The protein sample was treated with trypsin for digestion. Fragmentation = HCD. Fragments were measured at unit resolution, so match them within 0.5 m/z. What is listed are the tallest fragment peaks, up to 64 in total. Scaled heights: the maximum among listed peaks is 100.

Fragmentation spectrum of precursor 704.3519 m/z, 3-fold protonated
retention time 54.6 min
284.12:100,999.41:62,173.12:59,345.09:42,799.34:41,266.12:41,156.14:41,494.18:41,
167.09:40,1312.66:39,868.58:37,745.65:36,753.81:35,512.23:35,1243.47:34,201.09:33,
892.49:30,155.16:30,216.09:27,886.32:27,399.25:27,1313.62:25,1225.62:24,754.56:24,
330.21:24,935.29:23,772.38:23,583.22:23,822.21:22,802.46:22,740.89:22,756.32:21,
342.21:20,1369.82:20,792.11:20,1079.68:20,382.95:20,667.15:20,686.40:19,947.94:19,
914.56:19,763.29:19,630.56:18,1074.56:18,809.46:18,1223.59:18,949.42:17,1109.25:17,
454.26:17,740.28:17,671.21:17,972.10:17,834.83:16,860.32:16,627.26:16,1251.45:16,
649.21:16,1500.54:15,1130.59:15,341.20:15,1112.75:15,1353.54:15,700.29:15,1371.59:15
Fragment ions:
284.12,y2
399.25,y3
512.23,y4
627.26,y5
740.28,y6
868.58,y7
1225.62,y10
1312.66,y11
753.81,y12++
201.09,b2
799.34,b6
886.32,b7
1243.47,b10
1371.59,b11
686.40,b11++
914.56,b15++
266.12,y2-H2O
173.12,a2
999.41,y16++ or b8
1313.62,y11 13C
Interpretation: LSQEFH[+57.0215]SLEDKLDLDHK - likely
Observed mass: 2110.034 Da